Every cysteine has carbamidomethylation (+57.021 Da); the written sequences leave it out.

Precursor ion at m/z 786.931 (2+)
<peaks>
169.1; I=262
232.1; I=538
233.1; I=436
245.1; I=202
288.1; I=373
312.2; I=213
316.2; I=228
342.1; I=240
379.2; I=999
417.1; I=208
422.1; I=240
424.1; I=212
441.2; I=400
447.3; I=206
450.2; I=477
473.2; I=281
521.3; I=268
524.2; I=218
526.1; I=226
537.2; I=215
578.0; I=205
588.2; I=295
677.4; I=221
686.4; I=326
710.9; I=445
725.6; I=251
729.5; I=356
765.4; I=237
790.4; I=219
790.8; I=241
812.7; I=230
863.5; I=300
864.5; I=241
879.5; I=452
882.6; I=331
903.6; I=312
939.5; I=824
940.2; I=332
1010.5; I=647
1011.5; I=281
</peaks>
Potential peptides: {"ACFAIAGPVVNNIVK": "high, 99%"}
Modified residues: only the fixed ones
Chemical formula: C71H117N19O19S
Theoretical neutral mass: 1571.8494 Da
Bonds covered: 8 of 14
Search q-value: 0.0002
Protein: Glucokinase (glk, Q117X6)
Organism: Trichodesmium erythraeum
Observed mass: 1571.847 Da
Annotated peaks:
- y4, 473.2
- y6, 686.4
- y8, 882.6
- y9, 939.5
- y10, 1010.5
- b2, 232.1
- b3, 379.2
- b4, 450.2
- a4, 422.1
- y10 isotope, 1011.5

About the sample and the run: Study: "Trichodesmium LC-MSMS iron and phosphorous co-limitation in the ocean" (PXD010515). Taxonomy: Trichodesmium erythraeum IMS101. Experimental condition: strain: IMS101. Digested with trypsin. Spectra from Orbitrap Fusion. Low-resolution MS/MS; allow 0.5 m/z on fragment masses.